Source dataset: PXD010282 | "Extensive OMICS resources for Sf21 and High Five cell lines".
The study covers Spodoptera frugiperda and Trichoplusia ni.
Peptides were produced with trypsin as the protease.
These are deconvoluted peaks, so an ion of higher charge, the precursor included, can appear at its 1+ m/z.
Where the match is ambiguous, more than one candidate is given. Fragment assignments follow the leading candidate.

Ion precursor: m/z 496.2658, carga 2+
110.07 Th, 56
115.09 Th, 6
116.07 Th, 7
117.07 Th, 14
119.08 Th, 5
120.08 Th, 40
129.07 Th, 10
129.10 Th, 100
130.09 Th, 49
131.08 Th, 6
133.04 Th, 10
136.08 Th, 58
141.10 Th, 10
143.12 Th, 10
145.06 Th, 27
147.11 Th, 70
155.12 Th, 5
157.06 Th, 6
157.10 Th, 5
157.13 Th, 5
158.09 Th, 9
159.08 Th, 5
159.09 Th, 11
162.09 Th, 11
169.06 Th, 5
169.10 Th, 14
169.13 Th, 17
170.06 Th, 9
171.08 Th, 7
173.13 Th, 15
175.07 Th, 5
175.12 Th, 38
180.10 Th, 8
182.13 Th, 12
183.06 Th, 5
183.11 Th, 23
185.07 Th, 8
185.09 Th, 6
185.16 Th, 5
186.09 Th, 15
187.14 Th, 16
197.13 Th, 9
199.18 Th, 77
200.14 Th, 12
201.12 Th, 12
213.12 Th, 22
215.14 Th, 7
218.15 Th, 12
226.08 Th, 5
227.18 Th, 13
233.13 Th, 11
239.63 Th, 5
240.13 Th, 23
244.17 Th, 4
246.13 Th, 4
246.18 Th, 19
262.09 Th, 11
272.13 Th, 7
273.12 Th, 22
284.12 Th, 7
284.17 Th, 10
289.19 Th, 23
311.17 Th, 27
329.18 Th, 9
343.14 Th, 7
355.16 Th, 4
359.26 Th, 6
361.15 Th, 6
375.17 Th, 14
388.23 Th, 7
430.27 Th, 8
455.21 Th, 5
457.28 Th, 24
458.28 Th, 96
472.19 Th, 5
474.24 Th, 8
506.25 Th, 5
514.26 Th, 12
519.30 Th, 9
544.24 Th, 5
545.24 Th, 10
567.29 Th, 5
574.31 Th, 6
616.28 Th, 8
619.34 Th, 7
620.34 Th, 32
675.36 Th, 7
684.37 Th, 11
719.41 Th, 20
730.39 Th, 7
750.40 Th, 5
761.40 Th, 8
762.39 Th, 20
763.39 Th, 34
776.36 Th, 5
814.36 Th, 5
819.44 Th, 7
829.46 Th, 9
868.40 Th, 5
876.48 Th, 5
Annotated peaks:
| m/z | ion |
|---|---|
| 117.07 | a2 |
| 129.10 | y1-H2O |
| 130.09 | y1-NH3 |
| 133.04 | imm(C(cam)) |
| 145.06 | b2 |
| 147.11 | y1 |
| 246.18 | y2 |
| 273.12 | b3 |
| 355.16 | b4-NH3 |
| 359.26 | y3 |
| 519.30 | y4 |
| 620.34 | y5 |
| 719.41 | y6 |
| 829.46 | y7-H2O |
Possible sequences:
- SGQVTC(cam)LVK - near certain, 99%
Molecular formula: C41H74N12O14S; Precursor error: +0.2 ppm; Matched intensity: 26%; Bond coverage: 7 of 8; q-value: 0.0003; Taxon: Spodoptera frugiperda; Precursor neutral mass: 990.517 Da